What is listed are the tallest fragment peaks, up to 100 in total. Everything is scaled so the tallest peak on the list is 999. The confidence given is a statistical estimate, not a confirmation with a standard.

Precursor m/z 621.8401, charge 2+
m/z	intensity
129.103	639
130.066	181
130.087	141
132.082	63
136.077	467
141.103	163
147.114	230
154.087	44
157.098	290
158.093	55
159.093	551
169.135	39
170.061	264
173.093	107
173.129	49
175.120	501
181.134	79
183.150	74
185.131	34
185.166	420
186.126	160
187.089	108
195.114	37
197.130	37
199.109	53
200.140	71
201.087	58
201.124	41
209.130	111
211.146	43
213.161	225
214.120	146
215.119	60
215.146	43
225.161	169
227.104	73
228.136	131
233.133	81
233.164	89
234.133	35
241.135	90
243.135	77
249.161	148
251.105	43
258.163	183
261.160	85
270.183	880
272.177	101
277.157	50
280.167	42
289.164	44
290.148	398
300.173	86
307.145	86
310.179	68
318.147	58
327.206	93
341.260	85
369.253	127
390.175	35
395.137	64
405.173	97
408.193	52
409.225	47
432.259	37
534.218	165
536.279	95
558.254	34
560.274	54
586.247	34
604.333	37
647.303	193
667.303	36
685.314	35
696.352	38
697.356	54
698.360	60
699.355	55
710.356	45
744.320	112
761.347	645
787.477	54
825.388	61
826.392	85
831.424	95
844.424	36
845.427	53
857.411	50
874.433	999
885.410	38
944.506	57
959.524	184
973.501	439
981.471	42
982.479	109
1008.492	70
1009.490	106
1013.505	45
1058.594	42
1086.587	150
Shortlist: {"GVLVINIEDDR": "secure"}
Calculated monoisotopic mass: 1241.6616 Da | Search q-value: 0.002 | Specificity: one end was not made by the enzyme | Order not fixed by the main ion series: G1-V2
Annotated peaks:
ion	m/z
a2	129.10
b2	157.10
y1-NH3	158.09
y1	175.12
int. VL-CO	185.17
int. IN-CO	200.14
int. VL	213.16
int. IN	228.14
int. IE	243.14
b3	270.18
y2	290.15
int. VIN	327.21
a4	341.26
b4	369.25
y3	405.17
y4	534.22
y5	647.30
y6-NH3	744.32
y6	761.35
y7-NH3	857.41
y7	874.43
y8	973.50
y9	1086.59

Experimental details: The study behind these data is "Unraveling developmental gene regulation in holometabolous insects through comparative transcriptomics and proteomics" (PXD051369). organism=Bombyx mori. Sample details: material: whole animal; time: egg, freshly laid (white); stage: egg. The proteins had been digested by trypsin. The mass spectrometer used was Orbitrap Exploris 480, with HCD as the fragmentation method.